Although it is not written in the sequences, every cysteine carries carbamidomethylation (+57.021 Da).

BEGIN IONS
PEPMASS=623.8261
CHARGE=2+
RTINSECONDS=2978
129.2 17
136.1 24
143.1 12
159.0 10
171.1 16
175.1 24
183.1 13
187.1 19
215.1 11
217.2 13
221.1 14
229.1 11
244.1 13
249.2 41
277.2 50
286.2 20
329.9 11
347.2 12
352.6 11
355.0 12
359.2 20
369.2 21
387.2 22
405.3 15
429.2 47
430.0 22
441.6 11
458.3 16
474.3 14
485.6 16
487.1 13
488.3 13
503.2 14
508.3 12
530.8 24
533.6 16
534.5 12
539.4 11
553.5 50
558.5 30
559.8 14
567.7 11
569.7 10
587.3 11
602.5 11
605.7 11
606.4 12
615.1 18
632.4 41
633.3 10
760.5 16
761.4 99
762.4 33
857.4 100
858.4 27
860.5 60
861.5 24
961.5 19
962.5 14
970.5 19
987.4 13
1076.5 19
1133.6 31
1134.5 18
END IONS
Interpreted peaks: 175.1 = y1 +R; 405.3 = y3 +VM; 632.4 = y5 +VQ; 761.4 = y6 +E; 860.5 = y7 +V; 961.5 = y8 +T; 1076.5 = y9 +D; 1133.6 = y10 +G; 171.1 = b2 +LG; 286.2 = b3 +D; 387.2 = b4 +T; 558.5 = y10-18^2+; 369.2 = b4-18; 143.1 = a2; 359.2 = a4; 615.1 = p-18^2+; 633.3 = y5 iso1; 762.4 = y6 iso1; 861.5 = y7 iso1; 962.5 = y8 iso1; 1134.5 = y10 iso1
Matches:
#1 LGDTVEVQVMR - 99%
Elemental formula: C52H91N15O18S; Monoisotopic mass: 1245.6387 Da; Mass error: -0.9 ppm; Intensity explained: 41%; Bonds covered: 8 of 10; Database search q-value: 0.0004; Order not shown by the fragments: V7-Q8, V9-M10

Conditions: Proteolysis: trypsin. Data were collected with HCD fragmentation on Orbitrap Fusion. MS2 resolution: low (0.5 m/z tolerance).